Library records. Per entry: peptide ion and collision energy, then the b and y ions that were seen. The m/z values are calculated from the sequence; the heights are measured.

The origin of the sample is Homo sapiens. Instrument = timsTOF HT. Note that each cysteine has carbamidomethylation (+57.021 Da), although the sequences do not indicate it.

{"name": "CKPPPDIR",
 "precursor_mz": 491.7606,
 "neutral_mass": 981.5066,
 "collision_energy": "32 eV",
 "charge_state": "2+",
 "peaks": [[694.388, 100, "y6+"], [288.203, 67, "y2+"], [500.283, 57, "y4+"], [580.291, 45, "b5+"], [695.318, 45, "b6+"], [597.336, 40, "y5+"], [289.133, 25, "b2+"], [403.230, 24, "y3+"]]}

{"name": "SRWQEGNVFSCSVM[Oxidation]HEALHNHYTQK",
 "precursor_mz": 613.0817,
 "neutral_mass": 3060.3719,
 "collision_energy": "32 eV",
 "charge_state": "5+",
 "peaks": [[858.385, 100, "b7+"], [558.278, 52, "b4+"], [744.342, 42, "b6+"], [979.436, 41, "y16++"], [372.675, 37, "b6++"], [855.904, 36, "y14++"], [479.230, 32, "b8++"], [687.321, 31, "b5+"], [762.854, 30, "y12++"], [689.337, 27, "y11++"], [539.282, 27, "y4+"], [927.443, 25, "y7+"], [1052.970, 24, "y17++"], [957.454, 18, "b8+"], [790.384, 18, "y6+"], [430.220, 18, "b3+"], [244.140, 15, "b2+"], [464.225, 15, "y7++"], [376.219, 14, "y3+"], [552.765, 14, "b9++"], [676.341, 13, "y5+"], [812.388, 13, "y13++"], [1040.527, 13, "y8+"], [556.286, 12, "y9++"], [620.807, 12, "y10++"], [279.643, 11, "b4++"], [935.920, 11, "y15++"], [1067.975, 11, "b18++"], [429.696, 10, "b7++"], [344.164, 10, "b5++"], [842.864, 10, "b14++"], [520.767, 9, "y8++"], [975.915, 8, "b16++"], [1377.666, 7, "y11+"], [1240.607, 7, "y10+"], [1111.564, 6, "y9+"], [1104.522, 6, "b9+"], [275.171, 6, "y2+"]]}

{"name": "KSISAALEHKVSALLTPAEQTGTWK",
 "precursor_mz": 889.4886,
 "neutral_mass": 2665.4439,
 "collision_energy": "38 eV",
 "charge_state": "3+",
 "peaks": [[825.483, 100, "b16++"], [582.840, 77, "b11++"], [533.306, 71, "b10++"], [626.356, 45, "b12++"], [661.875, 44, "b13++"], [416.250, 41, "b4+"], [509.254, 37, "y9++"], [718.417, 37, "b14++"], [1017.500, 34, "y9+"], [487.287, 34, "b5+"], [671.409, 31, "b7+"], [1169.624, 30, "y22++"], [1090.589, 28, "y20++"], [1118.548, 25, "y10+"], [774.959, 24, "b15++"], [592.309, 23, "y5+"], [909.528, 22, "b18++"], [1435.827, 22, "b14+"], [1231.632, 19, "y11+"], [1226.166, 18, "y23++"], [937.510, 13, "b9+"]]}

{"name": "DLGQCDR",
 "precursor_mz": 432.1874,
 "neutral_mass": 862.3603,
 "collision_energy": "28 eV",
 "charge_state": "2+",
 "peaks": [[635.257, 100, "y5+"], [229.118, 27, "b2+"], [450.177, 22, "y3+"], [578.235, 20, "y4+"], [286.140, 15, "b3+"], [748.341, 15, "y6+"]]}